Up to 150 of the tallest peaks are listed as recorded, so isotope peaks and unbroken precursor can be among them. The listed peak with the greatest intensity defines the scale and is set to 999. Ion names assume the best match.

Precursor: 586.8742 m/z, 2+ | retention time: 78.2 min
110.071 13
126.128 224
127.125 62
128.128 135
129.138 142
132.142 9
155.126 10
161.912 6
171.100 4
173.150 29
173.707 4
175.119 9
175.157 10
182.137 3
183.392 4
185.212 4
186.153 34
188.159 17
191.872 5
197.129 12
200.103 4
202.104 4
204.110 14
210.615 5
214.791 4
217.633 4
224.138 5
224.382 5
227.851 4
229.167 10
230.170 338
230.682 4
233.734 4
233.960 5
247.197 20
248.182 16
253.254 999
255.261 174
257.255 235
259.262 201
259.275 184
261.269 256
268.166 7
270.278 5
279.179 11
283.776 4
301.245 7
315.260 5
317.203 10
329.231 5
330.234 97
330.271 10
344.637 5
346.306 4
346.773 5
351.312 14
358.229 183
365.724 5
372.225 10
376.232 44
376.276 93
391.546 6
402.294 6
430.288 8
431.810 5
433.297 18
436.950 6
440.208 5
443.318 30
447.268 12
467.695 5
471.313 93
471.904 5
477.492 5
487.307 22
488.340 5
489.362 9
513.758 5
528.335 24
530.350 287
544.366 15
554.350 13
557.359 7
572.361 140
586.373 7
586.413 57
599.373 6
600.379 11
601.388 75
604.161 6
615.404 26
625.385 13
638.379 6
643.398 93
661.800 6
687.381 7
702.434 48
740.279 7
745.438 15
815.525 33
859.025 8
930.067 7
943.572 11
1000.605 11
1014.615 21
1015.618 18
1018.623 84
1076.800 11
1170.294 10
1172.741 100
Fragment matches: 230.17: whole tag | 530.35: y3+ | 126.13: reporter ion | 358.23: b1+ | 129.14: reporter ion | 572.36: b3+ | 128.13: reporter ion | 1172.74: precursor+ | 330.23: a1+ | 376.28: y1+ | 643.40: b4+ | 471.31: b2+ | 601.39: y4+ | 127.13: reporter ion | 702.43: y5+ | 815.53: y6+ | 443.32: a2+ | 615.40: a4+ | 433.30: y2+ | 544.37: a3+ | 625.39: b4-H2O+ | 554.35: b3-H2O+
Proposed peptide: [TMT6plex]-QLTAPGK[TMT6plex]
Posterior probability: 99%
Formula: C47[13C]8H95N11[15N]2O14
Monoisotopic mass: 1171.7331 Da
Explained intensity: 44%
Backbone bonds with an ion: 6 of 6
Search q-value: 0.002
Species: Mytilus galloprovincialis

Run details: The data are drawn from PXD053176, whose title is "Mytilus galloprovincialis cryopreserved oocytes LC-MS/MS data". The sample originates from Mytilus galloprovincialis. The sample: material: oocytes; multiplexed conditions: seawater control, DMSO 1.5 M, ethylene glycol 1.5 M, each cryoprotectant with flash freezing or monitored slow freezing; fraction: 6. Protease: trypsin. What were the spectra measured on? LTQ Orbitrap Elite.